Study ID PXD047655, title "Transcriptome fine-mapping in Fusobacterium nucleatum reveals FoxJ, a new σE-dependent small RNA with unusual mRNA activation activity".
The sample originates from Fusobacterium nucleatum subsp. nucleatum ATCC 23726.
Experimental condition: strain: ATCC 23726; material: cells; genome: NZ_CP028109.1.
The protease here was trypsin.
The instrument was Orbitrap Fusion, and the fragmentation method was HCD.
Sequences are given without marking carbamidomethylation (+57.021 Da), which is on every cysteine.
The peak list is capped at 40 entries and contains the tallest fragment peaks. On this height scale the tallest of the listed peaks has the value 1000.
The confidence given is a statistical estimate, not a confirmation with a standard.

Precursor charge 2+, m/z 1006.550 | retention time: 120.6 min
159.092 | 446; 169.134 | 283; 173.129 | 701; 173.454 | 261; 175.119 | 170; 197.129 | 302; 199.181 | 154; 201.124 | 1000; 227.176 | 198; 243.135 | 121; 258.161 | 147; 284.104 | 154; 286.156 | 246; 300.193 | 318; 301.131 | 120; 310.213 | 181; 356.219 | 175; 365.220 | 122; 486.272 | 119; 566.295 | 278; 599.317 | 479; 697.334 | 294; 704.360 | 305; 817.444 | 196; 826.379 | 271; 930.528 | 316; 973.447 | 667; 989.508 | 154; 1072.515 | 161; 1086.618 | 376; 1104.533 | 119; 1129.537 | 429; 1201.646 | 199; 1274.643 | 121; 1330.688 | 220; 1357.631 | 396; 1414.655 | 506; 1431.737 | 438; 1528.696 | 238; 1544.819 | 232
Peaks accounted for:
  175.119 y1
  310.213 LPV internal
  704.360 y6
  817.444 y7
  930.528 y8
  1086.618 y10
  1201.646 y11
  1330.688 y12
  1431.737 y13
  1544.819 y14
First choice: SALPVLTEDGVLLGEITER (98%)
Molecular formula: C88H150N22O31 | Theoretical neutral mass: 2011.0837 Da | Bond coverage: 9 of 18 | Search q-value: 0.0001 | Protein's organism: Fusobacterium nucleatum | Observed mass: 2011.085 Da | Stretches of unproven order: S1-V5, G10-V11, G14-E18
Apparently also in the isolation window: TVVWNGPMGVFEMSNFAK, 2+, precursor 1007.48. Ions: b2 201.124, b3 300.193, y3 365.220, b4 486.272, y5 566.295, y6 697.334, y7 826.379, y8 973.447, y9 1072.515, y10 1129.537, y12 1357.631, y13 1414.655, y14 1528.696